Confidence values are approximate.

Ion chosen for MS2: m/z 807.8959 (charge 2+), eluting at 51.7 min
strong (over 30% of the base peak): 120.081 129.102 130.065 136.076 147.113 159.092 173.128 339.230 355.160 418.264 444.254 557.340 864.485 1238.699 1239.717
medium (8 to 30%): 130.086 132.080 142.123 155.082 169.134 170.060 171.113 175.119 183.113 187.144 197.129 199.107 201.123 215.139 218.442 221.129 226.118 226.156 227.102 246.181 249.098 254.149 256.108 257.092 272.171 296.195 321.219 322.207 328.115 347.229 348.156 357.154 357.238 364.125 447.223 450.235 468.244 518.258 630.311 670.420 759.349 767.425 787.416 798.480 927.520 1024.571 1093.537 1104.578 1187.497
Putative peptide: WSTFNDPSYVATVK
Assignment confidence: 99%
Precursor mass error: +2.9 ppm; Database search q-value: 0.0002; From protein: FAD-linked oxidoreductase fmqD (fmqD, Q4WLW6); Position in protein: 64-77; Precursor neutral mass: 1613.777 Da; Order not fixed by the main ion series: W1-F4, N5-D6, S8-V10
Matched peaks: 147.113 = y1, 246.181 = y2, 347.229 = y3, 418.264 = y4, 767.425 = y7, 864.485 = y8, 1093.537 = y10, 129.102 = y1-H2O, 130.086 = y1-NH3, 256.108 = b2-H2O, 357.154 = b3-H2O, 348.156 = int PSY, 447.223 = int PSYV, 518.258 = int PSYVA, 120.081 = F immonium, 136.076 = Y immonium, 159.092 = W immonium

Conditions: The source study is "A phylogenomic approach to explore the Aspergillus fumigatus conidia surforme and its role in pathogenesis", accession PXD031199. The proteins had been digested by trypsin. Data acquired on Q Exactive HF.